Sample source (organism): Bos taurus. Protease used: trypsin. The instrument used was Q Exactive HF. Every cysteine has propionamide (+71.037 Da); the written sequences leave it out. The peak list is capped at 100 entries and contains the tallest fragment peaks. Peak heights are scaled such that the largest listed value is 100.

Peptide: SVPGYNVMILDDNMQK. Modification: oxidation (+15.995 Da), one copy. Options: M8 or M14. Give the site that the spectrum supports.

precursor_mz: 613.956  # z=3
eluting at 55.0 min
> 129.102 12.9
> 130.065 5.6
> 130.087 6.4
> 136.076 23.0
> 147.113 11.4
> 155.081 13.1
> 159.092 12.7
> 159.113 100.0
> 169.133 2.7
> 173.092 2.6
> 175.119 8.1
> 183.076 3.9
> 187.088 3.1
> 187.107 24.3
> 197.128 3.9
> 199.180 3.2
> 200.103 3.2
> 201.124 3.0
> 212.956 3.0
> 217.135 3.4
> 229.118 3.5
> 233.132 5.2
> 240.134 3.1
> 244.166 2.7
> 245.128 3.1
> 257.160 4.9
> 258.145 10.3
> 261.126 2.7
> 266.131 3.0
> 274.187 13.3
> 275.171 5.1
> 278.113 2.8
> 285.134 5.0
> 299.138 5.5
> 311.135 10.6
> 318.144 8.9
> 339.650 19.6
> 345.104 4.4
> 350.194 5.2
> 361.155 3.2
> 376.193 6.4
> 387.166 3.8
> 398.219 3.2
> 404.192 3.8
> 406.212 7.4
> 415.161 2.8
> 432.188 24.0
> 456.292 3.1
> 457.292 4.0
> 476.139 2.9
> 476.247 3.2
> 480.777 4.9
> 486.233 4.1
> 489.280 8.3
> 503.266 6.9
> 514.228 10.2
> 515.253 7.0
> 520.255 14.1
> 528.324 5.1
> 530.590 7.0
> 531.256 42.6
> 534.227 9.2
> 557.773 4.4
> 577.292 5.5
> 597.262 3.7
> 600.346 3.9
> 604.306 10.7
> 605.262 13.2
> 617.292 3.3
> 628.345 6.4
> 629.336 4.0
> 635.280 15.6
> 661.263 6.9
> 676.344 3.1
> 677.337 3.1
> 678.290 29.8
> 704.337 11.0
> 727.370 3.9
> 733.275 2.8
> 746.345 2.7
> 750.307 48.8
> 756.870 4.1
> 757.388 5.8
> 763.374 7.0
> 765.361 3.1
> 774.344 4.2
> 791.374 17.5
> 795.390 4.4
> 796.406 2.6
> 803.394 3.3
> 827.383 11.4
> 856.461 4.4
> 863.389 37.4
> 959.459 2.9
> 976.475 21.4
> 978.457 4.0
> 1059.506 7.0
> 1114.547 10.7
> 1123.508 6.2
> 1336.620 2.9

A fit to y6 at 750.307, y7 at 863.389 and y8 at 976.475 is obtained with M8 and not with M14. The location is M8: SVPGYNVM(+15.99)ILDDNMQK.

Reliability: 99%
Matched peaks: y1 (147.113); y2 (275.171); y3 (406.212); y4 (520.255); y5 (635.280); y5^2+ (318.144); y6 (750.307); y7 (863.389); y8 (976.475); y9 (1123.508); y11 (1336.620); y14^2+ (827.383); b2 (187.107); y1-H2O (129.102); y1-NH3 (130.087); y2-H2O (257.160); y2-NH3 (258.145); y6-NH3 (733.275); y9-CH4SO (1059.506); b5-H2O (486.233); b9-H2O (959.459); a2 (159.113); PG internal (155.081); VP-CO internal (169.133); VP internal (197.128); LD-CO internal (201.124); LD internal (229.118); M(+15.99)I-CO internal (233.132); M(+15.99)I internal (261.126); YN internal (278.113); DDN internal (345.104); NVM(+15.99) internal (361.155); PGYN internal (432.188); PGYNV internal (531.256); PGYNVM(+15.99) internal (678.290); imm Y (136.076)